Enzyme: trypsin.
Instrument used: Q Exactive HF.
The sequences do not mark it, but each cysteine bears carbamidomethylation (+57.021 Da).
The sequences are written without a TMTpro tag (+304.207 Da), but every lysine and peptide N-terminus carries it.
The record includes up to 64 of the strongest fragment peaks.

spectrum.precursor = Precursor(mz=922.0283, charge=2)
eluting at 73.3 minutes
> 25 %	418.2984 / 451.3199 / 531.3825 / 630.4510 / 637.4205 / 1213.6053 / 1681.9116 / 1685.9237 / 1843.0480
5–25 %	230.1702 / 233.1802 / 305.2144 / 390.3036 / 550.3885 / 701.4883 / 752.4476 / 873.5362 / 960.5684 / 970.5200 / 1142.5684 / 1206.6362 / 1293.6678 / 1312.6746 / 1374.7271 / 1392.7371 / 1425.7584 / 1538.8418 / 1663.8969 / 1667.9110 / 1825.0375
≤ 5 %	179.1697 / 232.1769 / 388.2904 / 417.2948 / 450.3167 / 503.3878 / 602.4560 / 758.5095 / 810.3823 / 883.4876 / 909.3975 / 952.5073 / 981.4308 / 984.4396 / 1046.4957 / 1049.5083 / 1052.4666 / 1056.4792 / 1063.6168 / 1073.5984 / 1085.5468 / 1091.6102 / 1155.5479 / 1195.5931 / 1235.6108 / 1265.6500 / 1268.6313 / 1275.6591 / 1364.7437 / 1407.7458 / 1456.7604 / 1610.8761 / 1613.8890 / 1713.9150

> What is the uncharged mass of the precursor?
The expression (m/z − 1.00728) × 2 evaluates to 1842.042 Da.

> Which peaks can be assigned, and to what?
| m/z | ion |
|---|---|
| 451.3199 | y1 |
| 550.3885 | y2 |
| 637.4205 | y3 |
| 752.4476 | y4 |
| 883.4876 | y5 |
| 970.5200 | y6 |
| 1085.5468 | y7 |
| 1142.5684 | y8 |
| 1213.6053 | y9 |
| 1312.6746 | y10 |
| 1425.7584 | y11 |
| 418.2984 | b1 |
| 531.3825 | b2 |
| 630.4510 | b3 |
| 701.4883 | b4 |
| 758.5095 | b5 |
| 873.5362 | b6 |
| 960.5684 | b7 |
| 1091.6102 | b8 |
| 1206.6362 | b9 |
| 1293.6678 | b10 |
| 1392.7371 | b11 |
| 952.5073 | y6-H2O |
| 1195.5931 | y9-H2O |
| 1407.7458 | y11-H2O |
| 1073.5984 | b8-H2O |
| 1275.6591 | b10-H2O |
| 1374.7271 | b11-H2O |
| 390.3036 | a1 |
| 503.3878 | a2 |
| 602.4560 | a3 |
| 1063.6168 | a8 |
| 1364.7437 | a11 |
| 1843.0480 | precursor |
| 305.2144 | tag ion |

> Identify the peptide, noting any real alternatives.
ILVAGDSMDSVK - 99%

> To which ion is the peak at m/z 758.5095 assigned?
m/z 758.5095 is labelled b5, which refers to the first 5 residues (ILVAG), charge 1+.